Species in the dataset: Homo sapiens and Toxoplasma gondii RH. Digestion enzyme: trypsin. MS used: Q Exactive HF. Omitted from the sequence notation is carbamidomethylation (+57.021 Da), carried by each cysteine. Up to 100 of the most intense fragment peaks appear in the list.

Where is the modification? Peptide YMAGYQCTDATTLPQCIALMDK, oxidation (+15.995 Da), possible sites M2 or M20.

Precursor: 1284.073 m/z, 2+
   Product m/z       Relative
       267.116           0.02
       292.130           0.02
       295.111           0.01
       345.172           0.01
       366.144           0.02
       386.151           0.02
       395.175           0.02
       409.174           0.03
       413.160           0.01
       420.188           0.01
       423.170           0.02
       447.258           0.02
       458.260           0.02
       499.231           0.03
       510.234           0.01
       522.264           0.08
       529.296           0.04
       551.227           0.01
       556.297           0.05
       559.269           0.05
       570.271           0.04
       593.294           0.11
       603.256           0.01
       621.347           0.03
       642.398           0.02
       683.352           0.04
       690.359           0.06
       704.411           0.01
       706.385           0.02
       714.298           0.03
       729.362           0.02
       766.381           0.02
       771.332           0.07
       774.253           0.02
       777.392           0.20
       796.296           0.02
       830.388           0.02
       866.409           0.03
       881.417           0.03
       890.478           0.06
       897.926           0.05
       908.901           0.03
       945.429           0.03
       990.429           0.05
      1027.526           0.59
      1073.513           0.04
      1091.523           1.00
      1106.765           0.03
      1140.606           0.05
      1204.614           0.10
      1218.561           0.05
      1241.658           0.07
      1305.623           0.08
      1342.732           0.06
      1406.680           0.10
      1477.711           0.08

The modification resides on M20; written in full, YMAGYQCTDATTLPQCIALM(+15.99)DK. Fits M20, not M2: y5 at 593.294, y9 at 1091.523 and y10 at 1204.614.

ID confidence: very strong
Peak identities: 267.116 a2, 292.130 internal YQ, 295.111 b2, 366.144 b3, 386.151 internal PQC, 395.175 a4, 409.174 y3, 420.188 internal AGYQ, 423.170 b4, 458.260 y4-CH4SO, 499.231 internal LPQC, 522.264 y4, 529.296 y5-CH4SO, 570.271 internal PQCIA, 593.294 y5, 683.352 internal PQCIAL, 706.385 y6, 714.298 b6, 866.409 y7, 1027.526 y9-CH4SO, 1073.513 y9-H2O, 1091.523 y9, 1140.606 y10-CH4SO, 1204.614 y10, 1241.658 y11-CH4SO, 1406.680 y12, 1477.711 y13